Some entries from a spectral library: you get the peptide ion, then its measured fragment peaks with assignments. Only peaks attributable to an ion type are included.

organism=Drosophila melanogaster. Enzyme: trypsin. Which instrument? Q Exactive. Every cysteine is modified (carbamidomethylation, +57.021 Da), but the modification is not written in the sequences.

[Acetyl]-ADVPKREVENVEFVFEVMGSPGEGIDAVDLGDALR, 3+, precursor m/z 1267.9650
m/z = 277.1189 I = 0.06 ann = EF internal / m/z = 300.1543 I = 0.07 ann = a(3)+ / m/z = 328.1493 I = 0.13 ann = b(3)+ / m/z = 359.2393 I = 0.19 ann = y(3)+ / m/z = 531.2852 I = 0.06 ann = y(5)+ /
m/z = 569.2574 I = 0.04 ann = PGEGID internal / m/z = 644.3699 I = 0.25 ann = y(6)+ / m/z = 749.3845 I = 0.17 ann = y(15)++ / m/z = 759.4005 I = 0.15 ann = y(7)+ / m/z = 778.3913 I = 0.11 ann = b(13)++ /
m/z = 827.9273 I = 0.04 ann = b(14)++ / m/z = 858.4673 I = 0.05 ann = y(8)+ / m/z = 901.4660 I = 0.04 ann = b(15)++ / m/z = 929.5076 I = 0.20 ann = y(9)+ / m/z = 965.9757 I = 0.16 ann = b(16)++ /
m/z = 1044.5334 I = 0.14 ann = y(10)+ / m/z = 1066.5536 I = 0.06 ann = b(9)+ / m/z = 1214.6350 I = 0.19 ann = y(12)+ / m/z = 1400.6986 I = 0.12 ann = y(14)+ / m/z = 1408.7017 I = 0.05 ann = b(12)+ /
m/z = 1409.7142 I = 0.05 ann = b(12)+ isotope / m/z = 1497.7563 I = 1.00 ann = y(15)+ / m/z = 1555.7672 I = 0.04 ann = b(13)+ / m/z = 1584.7800 I = 0.14 ann = y(16)+ / m/z = 1641.8048 I = 0.49 ann = y(17)+ /
m/z = 1654.8560 I = 0.12 ann = b(14)+ / m/z = 1772.8358 I = 0.21 ann = y(18)+ / m/z = 1871.9305 I = 0.05 ann = y(19)+ / m/z = 1930.9410 I = 0.04 ann = b(16)+ / m/z = 2148.0068 I = 0.06 ann = y(21)+
Chance of being right: 99%

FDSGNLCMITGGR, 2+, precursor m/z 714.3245
m/z = 120.0808 I = 0.58 ann = imm. F / m/z = 145.0609 I = 0.03 ann = SG internal / m/z = 175.1186 I = 0.08 ann = y(1)+ / m/z = 198.0875 I = 0.03 ann = TGG-H2O internal / m/z = 216.0980 I = 0.05 ann = TGG internal /
m/z = 232.1400 I = 0.04 ann = y(2)+ / m/z = 235.1073 I = 0.17 ann = a(2)+ / m/z = 259.1034 I = 0.12 ann = SGN internal / m/z = 263.1022 I = 0.25 ann = b(2)+ / m/z = 285.1562 I = 0.03 ann = GNL internal /
m/z = 289.1612 I = 0.22 ann = y(3)+ / m/z = 350.1332 I = 0.04 ann = b(3)+ / m/z = 372.1875 I = 0.07 ann = SGNL internal / m/z = 374.1320 I = 0.03 ann = DSGN internal / m/z = 389.1467 I = 0.03 ann = b(4)-H2O+ /
m/z = 390.2088 I = 0.43 ann = y(4)+ / m/z = 503.2928 I = 0.28 ann = y(5)+ / m/z = 504.1715 I = 0.15 ann = b(5)-NH3+ / m/z = 521.2004 I = 0.04 ann = b(5)+ / m/z = 617.2521 I = 0.05 ann = b(6)-NH3+ /
m/z = 634.3375 I = 0.42 ann = y(6)+ / m/z = 794.3644 I = 1.00 ann = y(7)+ / m/z = 907.4487 I = 0.41 ann = y(8)+ / m/z = 1021.4913 I = 0.15 ann = y(9)+ / m/z = 1061.4843 I = 0.03 ann = y(10)-NH3+ /
m/z = 1078.5129 I = 0.22 ann = y(10)+ / m/z = 1148.5101 I = 0.04 ann = y(11)-NH3+ / m/z = 1165.5443 I = 0.31 ann = y(11)+ / m/z = 1280.5710 I = 0.11 ann = y(12)+
Chance of being right: 99%

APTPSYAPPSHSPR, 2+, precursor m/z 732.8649
m/z = 110.0712 I = 0.03 ann = imm. H / m/z = 141.1019 I = 0.17 ann = a(2)+ / m/z = 169.0975 I = 0.19 ann = b(2)+ / m/z = 171.1128 I = 0.03 ann = PT-CO internal / m/z = 175.1189 I = 0.06 ann = y(1)+ /
m/z = 185.0920 I = 0.04 ann = PS internal / m/z = 199.1077 I = 0.04 ann = PT internal / m/z = 270.1456 I = 0.05 ann = b(3)+ / m/z = 272.1716 I = 0.04 ann = y(2)+ / m/z = 330.1469 I = 0.04 ann = PSY-H2O internal /
m/z = 348.1549 I = 0.15 ann = PSY internal / m/z = 359.2010 I = 0.04 ann = y(3)+ / m/z = 389.2053 I = 0.20 ann = y(7)++ / m/z = 419.1915 I = 0.21 ann = PSYA internal / m/z = 598.2980 I = 0.54 ann = y(11)++ /
m/z = 599.2867 I = 0.04 ann = b(6)-H2O+ / m/z = 639.8126 I = 0.14 ann = y(12)-H2O++ / m/z = 648.8199 I = 0.06 ann = y(12)++ / m/z = 680.3456 I = 0.10 ann = y(6)+ / m/z = 688.3324 I = 0.04 ann = b(7)+ /
m/z = 724.3578 I = 0.06 ann = parent-NH3++ / m/z = 777.4003 I = 1.00 ann = y(7)+ / m/z = 848.4377 I = 0.31 ann = y(8)+ / m/z = 1011.4894 I = 0.13 ann = y(9)+ / m/z = 1098.5205 I = 0.15 ann = y(10)+ /
m/z = 1195.5890 I = 0.51 ann = y(11)+ / m/z = 1296.6133 I = 0.16 ann = y(12)+
Chance of being right: 99%

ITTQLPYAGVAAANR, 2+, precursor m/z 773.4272
m/z = 136.0753 I = 0.02 ann = imm. Y / m/z = 175.1187 I = 0.02 ann = y(1)+ / m/z = 187.1439 I = 0.02 ann = a(2)+ / m/z = 197.1279 I = 0.02 ann = b(2)-H2O+ / m/z = 214.1551 I = 0.01 ann = QL-CO internal /
m/z = 215.1385 I = 0.06 ann = b(2)+ / m/z = 230.1132 I = 0.11 ann = TQ internal / m/z = 242.1490 I = 0.02 ann = QL internal / m/z = 298.1754 I = 0.02 ann = b(3)-H2O+ / m/z = 313.1500 I = 0.02 ann = TTQ-H2O internal /
m/z = 325.1855 I = 0.05 ann = TQL-H2O internal / m/z = 331.1617 I = 0.05 ann = TTQ internal / m/z = 343.1991 I = 0.01 ann = TQL internal / m/z = 426.2342 I = 0.05 ann = b(4)-H2O+ / m/z = 431.2325 I = 0.02 ann = y(4)+ /
m/z = 444.2436 I = 0.09 ann = b(4)+ / m/z = 495.2611 I = 0.01 ann = y(10)++ / m/z = 502.2751 I = 0.04 ann = y(5)+ / m/z = 529.3331 I = 0.01 ann = a(5)+ / m/z = 539.3223 I = 0.02 ann = b(5)-H2O+ /
m/z = 551.8073 I = 0.02 ann = y(11)++ / m/z = 557.3301 I = 0.03 ann = b(5)+ / m/z = 658.3593 I = 0.02 ann = y(7)+ / m/z = 729.3969 I = 0.04 ann = y(8)+ / m/z = 892.4567 I = 0.04 ann = y(9)+ /
m/z = 972.4750 I = 0.01 ann = y(10)-NH3+ / m/z = 989.5140 I = 1.00 ann = y(10)+ / m/z = 1102.5917 I = 0.10 ann = y(11)+ / m/z = 1331.6926 I = 0.02 ann = y(13)+
Chance of being right: 90%

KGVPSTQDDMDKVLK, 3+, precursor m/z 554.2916
m/z = 129.1022 I = 1.00 ann = y(1)-H2O+ / m/z = 130.0863 I = 0.34 ann = y(1)-NH3+ / m/z = 147.1127 I = 0.44 ann = y(1)+ / m/z = 169.0970 I = 0.11 ann = b(2)-NH3+ / m/z = 257.1963 I = 0.06 ann = a(3)+ /
m/z = 260.1962 I = 0.23 ann = y(2)+ / m/z = 267.1815 I = 0.06 ann = b(3)-H2O+ / m/z = 268.1639 I = 0.14 ann = b(3)-NH3+ / m/z = 285.1916 I = 0.32 ann = b(3)+ / m/z = 359.2641 I = 0.05 ann = y(3)+ /
m/z = 451.2669 I = 0.09 ann = b(5)-H2O+ / m/z = 469.2758 I = 0.12 ann = b(5)+ / m/z = 487.3581 I = 0.14 ann = y(4)+ / m/z = 529.2255 I = 0.09 ann = PSTQD internal / m/z = 537.7635 I = 0.10 ann = y(9)-NH3++ /
m/z = 548.6156 I = 0.14 ann = parent-NH3+++ / m/z = 552.3152 I = 0.05 ann = b(6)-H2O+ / m/z = 570.3209 I = 0.14 ann = b(6)+ / m/z = 602.3862 I = 0.12 ann = y(5)+ / m/z = 644.2534 I = 0.05 ann = PSTQDD internal /
m/z = 688.8380 I = 0.47 ann = y(12)++ / m/z = 733.4249 I = 0.11 ann = y(6)+ / m/z = 848.4529 I = 0.16 ann = y(7)+ / m/z = 928.4362 I = 0.09 ann = b(9)+ / m/z = 963.4784 I = 0.32 ann = y(8)+ /
m/z = 1074.5143 I = 0.05 ann = y(9)-NH3+
Chance of being right: 99%